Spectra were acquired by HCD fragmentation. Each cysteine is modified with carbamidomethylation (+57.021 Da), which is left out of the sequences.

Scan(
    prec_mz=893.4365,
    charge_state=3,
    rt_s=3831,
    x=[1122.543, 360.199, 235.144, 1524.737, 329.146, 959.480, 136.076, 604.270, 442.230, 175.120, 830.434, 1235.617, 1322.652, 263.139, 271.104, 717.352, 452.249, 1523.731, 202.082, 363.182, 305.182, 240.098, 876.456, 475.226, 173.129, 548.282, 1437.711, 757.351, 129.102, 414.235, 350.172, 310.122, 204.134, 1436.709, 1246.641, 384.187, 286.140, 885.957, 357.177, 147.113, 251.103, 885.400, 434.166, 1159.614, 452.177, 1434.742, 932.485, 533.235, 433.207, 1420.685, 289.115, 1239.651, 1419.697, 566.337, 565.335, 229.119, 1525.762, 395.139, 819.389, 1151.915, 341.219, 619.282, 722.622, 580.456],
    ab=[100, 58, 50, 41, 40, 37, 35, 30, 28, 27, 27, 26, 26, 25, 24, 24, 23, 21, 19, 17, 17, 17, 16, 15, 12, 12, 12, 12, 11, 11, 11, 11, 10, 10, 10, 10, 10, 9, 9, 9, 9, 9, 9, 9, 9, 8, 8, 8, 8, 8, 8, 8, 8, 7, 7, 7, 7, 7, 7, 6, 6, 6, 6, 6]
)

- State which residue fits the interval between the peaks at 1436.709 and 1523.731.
  Subtraction gives 87.022, which matches the residue mass of serine (S) (87.032).

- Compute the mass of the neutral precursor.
  2677.288 Da, found by subtracting 1.00728 from the m/z and multiplying the difference by 3.

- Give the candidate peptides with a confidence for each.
  #1 DHAGIKDRVYSNSIYELLEN(+0.98)GQR: fairly high, 90%

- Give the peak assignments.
  y1 175.12, y3 360.20, y4 475.23, y5 604.27, y6 717.35, y7 830.43, y8 959.48, y9 1122.54, y10 1235.62, y11 1322.65, y12 1436.71, y13 1523.73, y6-H2O^2 350.17, int SN 202.08, int VY-CO 235.14, int YS 251.10, int VY 263.14, int SNS-H2O 271.10, int SNS 289.12, int GIKD 414.24, int YSNS 452.18, Y immonium 136.08, y12 13C 1437.71